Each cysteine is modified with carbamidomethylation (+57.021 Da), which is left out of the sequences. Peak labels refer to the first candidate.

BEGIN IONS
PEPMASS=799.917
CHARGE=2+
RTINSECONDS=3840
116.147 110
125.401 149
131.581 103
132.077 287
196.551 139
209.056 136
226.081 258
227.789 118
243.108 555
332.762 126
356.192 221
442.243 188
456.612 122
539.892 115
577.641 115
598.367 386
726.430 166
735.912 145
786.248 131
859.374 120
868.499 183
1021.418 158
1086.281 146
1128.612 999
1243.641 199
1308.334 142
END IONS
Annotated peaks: 598.367 (y5) | 726.430 (y6) | 868.499 (y8) | 1128.612 (y10) | 1243.641 (y11) | 243.108 (b2) | 356.192 (b3) | 226.081 (b2-17)
Possible sequences:
  NQLDPYAAQPQVVR: 0.90
Formula: C70H111N21O22; Calculated monoisotopic mass: 1597.8213 Da; Explained intensity: 54%; Protein: Catenin delta 1 (CTNND1, A0A671YXH2); Residues: 217-230; Protein's organism: Sparus aurata; Stretches of unproven order: N1-Q2, P5-Y6, P10-R14

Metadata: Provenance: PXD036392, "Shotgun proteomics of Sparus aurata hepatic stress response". Taxon: Sparus aurata. The proteins were cleaved with trypsin. What were the spectra measured on? Q Exactive.